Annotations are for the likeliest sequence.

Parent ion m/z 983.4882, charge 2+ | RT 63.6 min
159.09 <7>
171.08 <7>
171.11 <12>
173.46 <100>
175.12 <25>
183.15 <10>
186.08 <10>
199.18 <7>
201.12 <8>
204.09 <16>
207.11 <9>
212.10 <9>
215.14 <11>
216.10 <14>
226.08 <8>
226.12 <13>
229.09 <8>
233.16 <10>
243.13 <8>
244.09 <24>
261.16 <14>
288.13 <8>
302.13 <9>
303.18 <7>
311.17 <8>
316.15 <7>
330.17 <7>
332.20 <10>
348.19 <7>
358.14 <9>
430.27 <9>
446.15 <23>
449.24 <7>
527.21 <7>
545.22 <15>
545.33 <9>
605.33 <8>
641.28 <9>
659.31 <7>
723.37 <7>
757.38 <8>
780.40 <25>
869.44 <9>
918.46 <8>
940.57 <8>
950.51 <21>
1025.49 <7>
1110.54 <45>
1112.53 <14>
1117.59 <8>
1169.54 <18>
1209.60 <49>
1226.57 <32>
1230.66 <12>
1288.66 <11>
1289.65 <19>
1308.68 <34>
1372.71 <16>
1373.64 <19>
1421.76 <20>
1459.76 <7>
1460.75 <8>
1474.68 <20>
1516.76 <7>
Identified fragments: {"y1 +R": 175.12, "y3 +GA": 303.18, "y7": 723.37, "y8 +G": 780.40, "y10 +GI": 950.51, "y11 +C[+57.0215]": 1110.54, "y12 +V": 1209.60, "y13 +V": 1308.68, "y14 +L": 1421.76, "b2 +NE": 244.09, "b4 +SD": 446.15, "b5 +V": 545.22, "b7 +LV": 757.38, "b2-18": 226.08, "b5-18": 527.21, "b6-17": 641.28, "b11-17": 1169.54, "b12-17": 1226.57, "a2": 216.10, "GI internal": 171.11, "SDV internal": 302.13}
Possible sequences:
- NESDVLVVC[+57.0215]GIGGSYLGAR, near certain, 99%
Modified residues: carbamidomethylation on C9; Chemical formula: C83H136N24O29S; Calculated monoisotopic mass: 1964.9626 Da; Explained intensity: 44%; Observed mass: 1964.962 Da

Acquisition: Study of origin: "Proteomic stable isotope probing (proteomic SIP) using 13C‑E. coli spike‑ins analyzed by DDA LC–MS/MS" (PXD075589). Fecal and culture pellets lysed in SDS/DTT with sonication, TCA/acetone precipitation, urea resolubilisation, iodoacetamide alkylation, FASP trypsin digestion, desalting; spike-in mixes analysed by nanoLC-MS/MS (XSelect CSH C18) on Orbitrap Fusion in DDA mode. Sample conditions: organism: mouse gut microbiome with Escherichia coli spike-in; material: feces peptides spiked with E. coli peptides; treatment: 13C-labeled E. coli peptide spike-in; dose: 2 atom% 13C. Digest: trypsin. Instrument: Orbitrap Fusion (fragmentation by HCD).